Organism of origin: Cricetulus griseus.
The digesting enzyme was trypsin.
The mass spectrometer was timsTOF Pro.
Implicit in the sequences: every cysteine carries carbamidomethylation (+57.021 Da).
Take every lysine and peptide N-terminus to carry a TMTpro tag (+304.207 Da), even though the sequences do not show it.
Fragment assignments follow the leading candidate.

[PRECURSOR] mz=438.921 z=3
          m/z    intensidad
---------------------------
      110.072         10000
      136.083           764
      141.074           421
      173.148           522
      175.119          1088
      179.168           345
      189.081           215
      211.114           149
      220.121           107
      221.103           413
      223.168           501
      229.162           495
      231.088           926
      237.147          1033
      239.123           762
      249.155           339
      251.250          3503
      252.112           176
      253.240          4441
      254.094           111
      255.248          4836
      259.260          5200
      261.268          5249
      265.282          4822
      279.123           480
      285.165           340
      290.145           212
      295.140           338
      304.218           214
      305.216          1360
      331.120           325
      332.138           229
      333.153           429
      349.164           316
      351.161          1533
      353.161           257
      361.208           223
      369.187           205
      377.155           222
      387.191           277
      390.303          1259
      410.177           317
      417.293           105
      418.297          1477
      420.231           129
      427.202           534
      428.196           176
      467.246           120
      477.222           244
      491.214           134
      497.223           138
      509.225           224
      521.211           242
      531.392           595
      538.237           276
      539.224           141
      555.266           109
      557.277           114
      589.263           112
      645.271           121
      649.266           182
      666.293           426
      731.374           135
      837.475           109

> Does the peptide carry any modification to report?
The answer is no.

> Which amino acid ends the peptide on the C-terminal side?
That is arginine (R).

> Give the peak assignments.
175.119,y1
290.145,y2
427.202,y3
555.266,y4
418.297,b1
531.392,b2
410.177,y3-NH3
538.237,y4-NH3
666.293,y5-NH3
333.153,y5-H2O++
390.303,a1
110.072,imm(H)
305.216,whole tag

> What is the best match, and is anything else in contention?
- LITQQHDR, probability 99%

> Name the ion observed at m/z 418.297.
m/z 418.297 corresponds to b1, i.e. the first residue (L), charge 1+.

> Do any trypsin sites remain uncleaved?
Missed cleavages: none.

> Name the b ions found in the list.
b1 and b2.